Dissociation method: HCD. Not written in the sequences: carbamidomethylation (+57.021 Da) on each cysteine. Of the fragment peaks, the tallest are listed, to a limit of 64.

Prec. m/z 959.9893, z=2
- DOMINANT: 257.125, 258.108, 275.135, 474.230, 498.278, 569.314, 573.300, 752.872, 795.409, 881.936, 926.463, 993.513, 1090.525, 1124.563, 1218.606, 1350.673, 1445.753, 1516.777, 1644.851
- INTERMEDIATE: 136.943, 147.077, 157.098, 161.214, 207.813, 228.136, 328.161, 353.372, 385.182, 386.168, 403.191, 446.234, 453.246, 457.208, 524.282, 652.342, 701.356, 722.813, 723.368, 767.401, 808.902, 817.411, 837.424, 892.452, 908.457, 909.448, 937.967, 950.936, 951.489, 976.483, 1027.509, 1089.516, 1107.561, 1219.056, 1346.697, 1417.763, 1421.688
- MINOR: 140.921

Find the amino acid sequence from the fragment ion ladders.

Precursor at m/z 959.9893 and 2+, hence neutral mass 1917.964 Da.

y series, reading in from the C-terminus, initial value water plus a proton (19.018):
y1 147.077: +128.059 = Q
y2 275.135: +128.058 = Q
y3 403.191: +128.056 = Q
y4 474.230: +71.039 = A
y5 573.300: +99.070 = V
y6 701.356: +128.056 = Q
y8 926.463: +225.107 = a gap that could be P + Q
y9 1027.509: +101.046 = T
y10 1124.563: +97.054 = P
y12 1350.673: +226.110 = a gap that could be E + P
The gap from the last y ion to the whole peptide (MH+) is 568.30, which corresponds to a gap of unknown composition

b fragments, read from the N-terminus, starting with one proton (1.007):
b 157.098: +156.091 = a gap that could be R, or G + V
b 228.136: +71.038 = A
b 498.278: +270.142 = a gap that could be N + R
b 569.314: +71.036 = A
b 795.409: +226.095 = a gap that could be E + P
b 892.452: +97.043 = P
b 993.513: +101.061 = T
b 1218.606: +225.093 = a gap that could be P + Q
b 1445.753: +227.147 = a gap that could be A + R, or K + V
b 1516.777: +71.024 = A
b 1644.851: +128.074 = Q
Delta (MH+ - H2O - last b): 256.11 = a gap consistent with Q + Q

Result: (156.091 Da)A(270.142 Da)A(226.095 Da)PT(225.093 Da)QVAQQQ, incomplete where a mass is shown.

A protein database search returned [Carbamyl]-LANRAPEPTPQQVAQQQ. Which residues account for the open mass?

- [Carbamyl]-L: calculated 156.090, observed 156.091
- NR: calculated 270.144, observed 270.142
- PE: calculated 226.095, observed 226.095
- PQ: calculated 225.111, observed 225.093
Whole peptide: calculated 1917.966 Da, measured 1917.964.

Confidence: 99%
Annotated peaks:
ion	m/z
y1+	147.077
b1+	157.098
b2+	228.136
y2-H2O+	257.125
y2-NH3+	258.108
y2+	275.135
int AQQ	328.161
y3-H2O+	385.182
y3-NH3+	386.168
y3+	403.191
int PQQV	453.246
y4-NH3+	457.208
y4+	474.230
b4+	498.278
int PQQVA	524.282
b5+	569.314
y5+	573.300
int PQQVAQ	652.342
y6+	701.356
b13++	723.368
b7+	795.409
y15-H2O++	837.424
y16++	881.936
b8+	892.452
y8-NH3+	909.448
y8+	926.463
prec-NH3++	951.489
b9-NH3+	976.483
b9+	993.513
y9+	1027.509
y10-NH3+	1107.561
y10+	1124.563
b11+	1218.606
b12+	1346.697
y12+	1350.673
y13+	1421.688
b13+	1445.753
b14+	1516.777
b15+	1644.851